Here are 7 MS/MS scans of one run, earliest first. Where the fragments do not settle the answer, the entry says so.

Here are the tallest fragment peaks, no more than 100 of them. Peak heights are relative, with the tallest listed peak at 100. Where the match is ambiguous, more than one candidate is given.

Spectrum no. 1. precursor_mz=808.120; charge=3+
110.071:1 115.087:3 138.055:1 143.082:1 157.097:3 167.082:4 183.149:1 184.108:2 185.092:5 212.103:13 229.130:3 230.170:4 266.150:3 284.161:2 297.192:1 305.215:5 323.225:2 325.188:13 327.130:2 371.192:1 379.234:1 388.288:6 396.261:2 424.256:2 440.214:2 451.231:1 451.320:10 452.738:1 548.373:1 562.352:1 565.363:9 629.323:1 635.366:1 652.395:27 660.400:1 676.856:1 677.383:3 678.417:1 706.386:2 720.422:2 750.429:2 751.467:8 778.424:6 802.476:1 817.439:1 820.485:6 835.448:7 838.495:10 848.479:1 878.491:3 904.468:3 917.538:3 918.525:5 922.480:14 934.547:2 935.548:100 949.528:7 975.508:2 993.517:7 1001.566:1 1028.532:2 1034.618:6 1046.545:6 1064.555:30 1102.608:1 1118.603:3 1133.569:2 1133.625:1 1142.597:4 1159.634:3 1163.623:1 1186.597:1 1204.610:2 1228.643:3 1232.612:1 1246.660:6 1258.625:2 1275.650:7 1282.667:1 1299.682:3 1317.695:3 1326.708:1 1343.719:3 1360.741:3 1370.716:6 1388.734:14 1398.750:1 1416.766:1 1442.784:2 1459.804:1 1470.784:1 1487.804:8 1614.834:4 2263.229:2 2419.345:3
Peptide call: AASGTK[+304.2071]EDPNLVPSVSNK[+304.2071] [confident, 99%]
Source protein: Cytochrome c oxidase subunit 5B, mitochondrial (Cox5b, P12075); Protein positions: 69-86; Precursor neutral mass: 2421.338 Da; Order not fixed by the main ion series: S3-K6, P9-N10
Peaks accounted for: 451.320 (y1) | 565.363 (y2) | 652.395 (y3) | 751.467 (y4) | 838.495 (y5) | 935.548 (y6) | 1034.618 (y7) | 143.082 (b2) | 820.485 (b6) | 949.528 (b7) | 1064.555 (b8) | 1275.650 (b10) | 1388.734 (b11) | 1487.804 (b12) | 635.366 (y3-NH3) | 917.538 (y6-H2O) | 918.525 (y6-NH3) | 2263.229 (y16-NH3) | 212.103 (b3-H2O) | 802.476 (b6-H2O) | 1046.545 (b8-H2O) | 1258.625 (b10-NH3) | 629.323 (b10-H2O++) | 1370.716 (b11-H2O) | 1470.784 (b12-NH3) | 115.087 (a2) | 1360.741 (a11) | 1459.804 (a12) | 157.097 (PS-CO internal) | 167.082 (PS-H2O internal) | 185.092 (PS internal) | 266.150 (VPS-H2O internal) | 284.161 (VPS internal) | 325.188 (PNL internal) | 327.130 (DPN internal) | 371.192 (PSVS internal) | 424.256 (PNLV internal) | 440.214 (DPNL internal) | 562.352 (K[+304.2071]E internal) | 677.383 (K[+304.2071]ED internal) | 720.422 (GTK[+304.2071]E internal) | 778.424 (TK[+304.2071]ED internal) | 305.215 (intact tag)

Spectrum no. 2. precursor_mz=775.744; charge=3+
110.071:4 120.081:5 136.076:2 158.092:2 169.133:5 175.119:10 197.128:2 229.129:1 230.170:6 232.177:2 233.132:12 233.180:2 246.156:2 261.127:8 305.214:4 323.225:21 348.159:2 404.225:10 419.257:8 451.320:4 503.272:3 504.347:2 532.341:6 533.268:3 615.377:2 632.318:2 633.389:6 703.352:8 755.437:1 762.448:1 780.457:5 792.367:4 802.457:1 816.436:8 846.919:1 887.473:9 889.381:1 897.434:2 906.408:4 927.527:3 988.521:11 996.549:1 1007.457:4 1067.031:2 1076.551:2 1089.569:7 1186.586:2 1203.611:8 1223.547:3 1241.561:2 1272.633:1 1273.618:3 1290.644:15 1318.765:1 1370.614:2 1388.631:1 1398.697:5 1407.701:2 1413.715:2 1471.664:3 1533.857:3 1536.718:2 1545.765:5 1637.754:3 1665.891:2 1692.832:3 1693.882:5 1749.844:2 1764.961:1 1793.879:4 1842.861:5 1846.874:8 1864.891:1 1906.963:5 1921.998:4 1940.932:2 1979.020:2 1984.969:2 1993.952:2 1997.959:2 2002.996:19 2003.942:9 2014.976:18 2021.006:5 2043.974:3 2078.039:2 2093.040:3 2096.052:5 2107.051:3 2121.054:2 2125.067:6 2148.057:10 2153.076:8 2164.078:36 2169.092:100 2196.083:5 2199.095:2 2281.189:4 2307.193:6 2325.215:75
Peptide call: [+304.2071]-RAVC[+57.0215]MLSNTTAIAEAWAR [confident, 99%]
Precursor neutral mass: 2324.210 Da; Termini: one end was not made by the enzyme; Order not fixed by the main ion series: V3-L6, A15-W16
Peaks accounted for: 175.119 (y1) | 246.156 (y2) | 503.272 (y4) | 632.318 (y5) | 703.352 (y6) | 816.436 (y7) | 887.473 (y8) | 988.521 (y9) | 1089.569 (y10) | 1203.611 (y11) | 1290.644 (y12) | 1793.879 (y16) | 897.434 (y16++) | 1864.891 (y17) | 158.092 (y1-NH3) | 229.129 (y2-NH3) | 1186.586 (y11-NH3) | 1272.633 (y12-H2O) | 1273.618 (y12-NH3) | 2325.215 (precursor) | 305.214 (intact tag)

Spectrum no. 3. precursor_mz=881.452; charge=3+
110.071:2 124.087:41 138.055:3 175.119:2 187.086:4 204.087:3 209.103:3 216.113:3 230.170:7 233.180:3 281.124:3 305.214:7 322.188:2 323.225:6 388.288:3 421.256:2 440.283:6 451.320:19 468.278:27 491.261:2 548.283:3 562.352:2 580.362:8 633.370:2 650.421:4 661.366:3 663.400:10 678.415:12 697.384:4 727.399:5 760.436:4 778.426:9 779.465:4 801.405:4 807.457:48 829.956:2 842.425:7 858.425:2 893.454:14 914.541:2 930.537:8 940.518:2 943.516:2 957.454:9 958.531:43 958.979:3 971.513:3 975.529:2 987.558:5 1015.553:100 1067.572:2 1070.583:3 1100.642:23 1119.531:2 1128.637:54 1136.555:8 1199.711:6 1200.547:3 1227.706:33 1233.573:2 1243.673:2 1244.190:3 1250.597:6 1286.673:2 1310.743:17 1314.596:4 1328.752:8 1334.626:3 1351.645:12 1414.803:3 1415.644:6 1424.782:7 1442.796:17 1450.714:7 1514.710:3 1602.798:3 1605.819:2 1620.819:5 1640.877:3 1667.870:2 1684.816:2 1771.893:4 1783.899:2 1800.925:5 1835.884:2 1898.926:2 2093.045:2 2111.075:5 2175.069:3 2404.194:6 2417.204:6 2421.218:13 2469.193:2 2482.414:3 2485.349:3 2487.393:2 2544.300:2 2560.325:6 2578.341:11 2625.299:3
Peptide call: [+304.2071]-YPIEHGIITNWD[+57.0215]DM[+15.9949]EK[+304.2071] [doubtful, 30%] / something else [leaning, 70%]
Precursor neutral mass: 2641.334 Da
Peaks accounted for: 451.320 (y1) | 580.362 (y2) | 727.399 (y3) | 842.425 (y4) | 1200.547 (y6) | 1314.596 (y7) | 1415.644 (y8) | 1835.884 (y12) | 2175.069 (y15) | 468.278 (b1) | 678.415 (b3) | 807.457 (b4) | 1227.706 (b8) | 1328.752 (b9) | 1442.796 (b10) | 1800.925 (b12) | 562.352 (y2-H2O) | 663.400 (y3-CH4SO) | 778.426 (y4-CH4SO) | 1136.555 (y6-CH4SO) | 1250.597 (y7-CH4SO) | 1351.645 (y8-CH4SO) | 1771.893 (y12-CH4SO) | 2111.075 (y15-CH4SO) | 1310.743 (b9-H2O) | 1424.782 (b10-H2O) | 1783.899 (b12-NH3) | 1898.926 (b13-NH3) | 440.283 (a1) | 650.421 (a3) | 779.465 (a4) | 1199.711 (a8) | 1414.803 (a10) | 421.256 (HGII internal) | 110.071 (imm H) | 305.214 (intact tag)

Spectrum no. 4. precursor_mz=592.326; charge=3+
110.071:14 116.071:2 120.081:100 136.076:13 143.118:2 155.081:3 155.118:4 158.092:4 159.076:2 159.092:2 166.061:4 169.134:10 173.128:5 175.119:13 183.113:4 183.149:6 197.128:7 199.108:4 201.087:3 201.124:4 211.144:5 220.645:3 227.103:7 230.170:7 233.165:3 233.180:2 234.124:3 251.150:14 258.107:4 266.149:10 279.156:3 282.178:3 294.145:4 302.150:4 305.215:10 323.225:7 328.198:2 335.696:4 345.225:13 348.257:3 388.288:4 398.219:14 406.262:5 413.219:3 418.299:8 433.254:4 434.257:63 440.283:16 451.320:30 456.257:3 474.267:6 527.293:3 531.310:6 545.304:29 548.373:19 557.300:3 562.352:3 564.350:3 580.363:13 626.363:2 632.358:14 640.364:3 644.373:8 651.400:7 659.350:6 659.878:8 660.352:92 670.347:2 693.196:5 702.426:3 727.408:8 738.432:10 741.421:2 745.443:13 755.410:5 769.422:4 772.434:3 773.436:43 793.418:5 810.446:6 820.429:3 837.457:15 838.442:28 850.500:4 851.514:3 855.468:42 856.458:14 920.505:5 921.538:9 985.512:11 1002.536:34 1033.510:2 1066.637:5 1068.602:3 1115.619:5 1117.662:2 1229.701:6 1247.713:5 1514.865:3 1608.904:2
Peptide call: unassigned
Precursor neutral mass: 1773.956 Da

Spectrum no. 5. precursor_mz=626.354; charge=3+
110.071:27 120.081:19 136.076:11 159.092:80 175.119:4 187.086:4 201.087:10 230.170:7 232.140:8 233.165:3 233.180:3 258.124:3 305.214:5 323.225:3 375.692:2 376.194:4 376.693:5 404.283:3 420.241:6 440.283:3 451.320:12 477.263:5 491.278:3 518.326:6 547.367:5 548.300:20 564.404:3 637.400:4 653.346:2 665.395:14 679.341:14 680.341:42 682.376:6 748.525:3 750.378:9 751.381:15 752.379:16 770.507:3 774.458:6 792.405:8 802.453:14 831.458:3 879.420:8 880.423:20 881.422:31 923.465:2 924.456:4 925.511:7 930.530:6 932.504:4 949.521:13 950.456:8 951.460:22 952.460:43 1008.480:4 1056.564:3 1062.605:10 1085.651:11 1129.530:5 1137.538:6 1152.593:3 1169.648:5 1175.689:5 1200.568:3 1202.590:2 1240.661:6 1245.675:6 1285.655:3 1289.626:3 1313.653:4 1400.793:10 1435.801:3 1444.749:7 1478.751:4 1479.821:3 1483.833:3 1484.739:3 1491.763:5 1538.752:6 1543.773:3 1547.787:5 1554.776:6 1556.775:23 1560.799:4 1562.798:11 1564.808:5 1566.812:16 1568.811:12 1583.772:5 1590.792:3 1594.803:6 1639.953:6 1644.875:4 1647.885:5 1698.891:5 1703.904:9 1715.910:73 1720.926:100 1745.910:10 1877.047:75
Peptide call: [+304.2071]-GDSLDSVEALIK[+304.2071] + a sodium ion in place of a proton (+21.982 Da) (site open) [doubtful, 20%] / [+304.2071]-GDSLDSVEALLK[+304.2071] and a sodium ion in place of a proton (+21.982 Da), position not fixed by the fragments [doubtful, 20%] / something else [tentative, 60%]
I/L variants: identical fragment masses.
Precursor neutral mass: 1876.040 Da
Peaks accounted for, assuming the first: 451.320 (y1) | 564.404 (y2) | 748.525 (y4) | 1085.651 (y7) | 1400.793 (y10) | 477.263 (b2) | 792.405 (b5) | 1129.530 (b8) | 1200.568 (b9) | 1313.653 (b10) | 1285.655 (a10) | 1877.047 (precursor) | 305.214 (intact tag)

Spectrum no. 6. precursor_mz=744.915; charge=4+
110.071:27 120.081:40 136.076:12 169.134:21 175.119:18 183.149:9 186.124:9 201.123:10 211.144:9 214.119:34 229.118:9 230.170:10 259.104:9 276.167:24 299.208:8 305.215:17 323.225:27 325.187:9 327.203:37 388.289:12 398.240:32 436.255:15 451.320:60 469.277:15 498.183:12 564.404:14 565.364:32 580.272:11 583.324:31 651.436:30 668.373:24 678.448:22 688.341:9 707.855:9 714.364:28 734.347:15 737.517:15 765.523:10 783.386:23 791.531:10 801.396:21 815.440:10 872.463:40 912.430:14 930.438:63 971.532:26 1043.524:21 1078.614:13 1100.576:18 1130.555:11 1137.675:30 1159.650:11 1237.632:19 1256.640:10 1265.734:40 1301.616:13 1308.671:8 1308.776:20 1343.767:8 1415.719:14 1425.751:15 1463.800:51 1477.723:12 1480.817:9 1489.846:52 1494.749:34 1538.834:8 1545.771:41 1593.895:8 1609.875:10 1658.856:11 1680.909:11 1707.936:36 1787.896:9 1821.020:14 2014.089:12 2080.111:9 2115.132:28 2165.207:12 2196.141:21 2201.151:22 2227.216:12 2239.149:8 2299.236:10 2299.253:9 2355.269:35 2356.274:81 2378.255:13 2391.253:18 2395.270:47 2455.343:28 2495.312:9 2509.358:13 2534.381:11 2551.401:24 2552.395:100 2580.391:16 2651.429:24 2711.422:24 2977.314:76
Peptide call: [+304.2071]-K[+304.2071]GDEVQC[+47.9847]EIEELGVIINK[+304.2071] [fairly confident, 85%] / something else [doubtful, 15%]
Source protein: Oxaloacetate tautomerase Fahd2a, mitochondrial (Fahd2a, B2RYW9); Protein positions: 294-311; Precursor neutral mass: 2975.631 Da; Order not fixed by the main ion series: G2-V5, C7-E8, E11-V14
Peaks accounted for: 451.320 (y1) | 565.364 (y2) | 678.448 (y3) | 791.531 (y4) | 737.517 (b1) | 1137.675 (b5) | 1265.734 (b6) | 1545.771 (b8) | 1658.856 (b9) | 1787.896 (b10) | 2395.270 (b16-NH3) | 305.215 (intact tag)

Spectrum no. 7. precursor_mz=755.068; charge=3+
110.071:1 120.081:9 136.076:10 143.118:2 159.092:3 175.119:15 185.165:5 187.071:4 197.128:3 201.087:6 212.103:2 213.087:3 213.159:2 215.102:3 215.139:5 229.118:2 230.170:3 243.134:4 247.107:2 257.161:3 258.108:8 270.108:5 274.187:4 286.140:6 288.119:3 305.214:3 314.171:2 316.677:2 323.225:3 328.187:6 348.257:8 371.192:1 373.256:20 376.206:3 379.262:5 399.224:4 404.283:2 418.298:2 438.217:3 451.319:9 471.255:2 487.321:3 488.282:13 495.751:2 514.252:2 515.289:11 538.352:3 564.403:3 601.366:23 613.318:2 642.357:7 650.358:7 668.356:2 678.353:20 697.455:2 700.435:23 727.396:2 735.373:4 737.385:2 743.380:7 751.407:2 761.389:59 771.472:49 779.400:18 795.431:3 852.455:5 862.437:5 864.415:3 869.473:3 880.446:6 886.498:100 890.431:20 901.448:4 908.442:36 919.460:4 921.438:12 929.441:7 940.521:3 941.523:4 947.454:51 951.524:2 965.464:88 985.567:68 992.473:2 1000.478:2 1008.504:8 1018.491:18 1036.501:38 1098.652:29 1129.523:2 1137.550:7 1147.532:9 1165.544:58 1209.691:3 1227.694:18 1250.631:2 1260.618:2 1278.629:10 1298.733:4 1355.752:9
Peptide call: [+304.2071]-GH[+15.9949]YTEGAELVDAVLDVVR [leaning, 70%] / something else [doubtful, 30%]
Precursor neutral mass: 2262.182 Da
Peaks accounted for: 175.119 (y1) | 274.187 (y2) | 373.256 (y3) | 488.282 (y4) | 601.366 (y5) | 700.435 (y6) | 771.472 (y7) | 886.498 (y8) | 985.567 (y9) | 1098.652 (y10) | 1227.694 (y11) | 1298.733 (y12) | 1355.752 (y13) | 515.289 (b2) | 678.353 (b3) | 779.400 (b4) | 908.442 (b5) | 965.464 (b6) | 1036.501 (b7) | 1165.544 (b8) | 1278.629 (b9) | 257.161 (y2-NH3) | 471.255 (y4-NH3) | 869.473 (y8-NH3) | 1209.691 (y11-H2O) | 761.389 (b4-H2O) | 890.431 (b5-H2O) | 947.454 (b6-H2O) | 1018.491 (b7-H2O) | 1147.532 (b8-H2O) | 1260.618 (b9-H2O) | 650.358 (a3) | 751.407 (a4) | 880.446 (a5) | 1008.504 (a7) | 1137.550 (a8) | 1250.631 (a9) | 185.165 (LV-CO internal) | 187.071 (EG internal) | 201.087 (AE internal) | 213.159 (LV internal) | 215.102 (VD internal) | 215.139 (EL-CO internal) | 229.118 (LD internal) | 243.134 (EL internal) | 258.108 (EGA internal) | 270.108 (TEG-H2O internal) | 286.140 (VDA internal) | 288.119 (TEG internal) | 314.171 (AEL internal) | 328.187 (LVD internal) | 371.192 (GAEL internal) | 399.224 (LVDA internal) | 110.071 (imm H) | 136.076 (imm Y) | 305.214 (intact tag)

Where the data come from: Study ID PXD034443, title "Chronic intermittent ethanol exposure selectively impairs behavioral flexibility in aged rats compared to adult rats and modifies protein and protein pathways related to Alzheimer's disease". The sample under study is from Rattus norvegicus. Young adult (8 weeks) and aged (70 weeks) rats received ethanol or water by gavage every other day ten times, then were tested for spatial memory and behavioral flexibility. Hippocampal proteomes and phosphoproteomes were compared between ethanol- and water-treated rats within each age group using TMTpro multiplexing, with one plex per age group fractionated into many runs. The sample: material: hippocampus; time: young adult (8 weeks old at start); tmt mix: ethanol gavage and water gavage rats; fraction: 21. Digestion enzyme: trypsin. MS used: Q Exactive HF.